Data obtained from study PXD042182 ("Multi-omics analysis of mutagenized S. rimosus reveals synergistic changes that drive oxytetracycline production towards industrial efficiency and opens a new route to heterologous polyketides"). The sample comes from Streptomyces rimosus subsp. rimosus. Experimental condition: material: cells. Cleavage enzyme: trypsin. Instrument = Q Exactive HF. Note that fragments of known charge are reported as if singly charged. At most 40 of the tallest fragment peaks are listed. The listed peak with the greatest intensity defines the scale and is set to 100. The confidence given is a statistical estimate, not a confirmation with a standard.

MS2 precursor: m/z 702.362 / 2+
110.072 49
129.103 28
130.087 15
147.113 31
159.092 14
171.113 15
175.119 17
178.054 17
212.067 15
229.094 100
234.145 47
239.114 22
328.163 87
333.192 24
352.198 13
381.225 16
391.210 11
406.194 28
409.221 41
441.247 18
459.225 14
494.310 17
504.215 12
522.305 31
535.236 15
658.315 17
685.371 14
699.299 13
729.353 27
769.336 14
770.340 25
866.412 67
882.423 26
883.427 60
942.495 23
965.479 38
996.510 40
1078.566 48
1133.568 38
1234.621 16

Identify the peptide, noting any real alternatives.
#1 VATHILAYEGDSK (0.99)

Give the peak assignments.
{"immonium H": 110.072, "y1-H2O": 129.103, "y1-NH3": 130.087, "y1": 147.113, "b2": 171.113, "y2": 234.145, "int THI": 352.198, "a4": 381.225, "b4-H2O": 391.210, "y4": 406.194, "b4": 409.221, "a5": 494.310, "b5": 522.305, "y5": 535.236, "y7": 769.336, "y8": 882.423}

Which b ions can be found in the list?
b2, b4 and b5.

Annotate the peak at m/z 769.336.
The ion y7 accounts for m/z 769.336: the last 7 residues (AYEGDSK), charge 1+.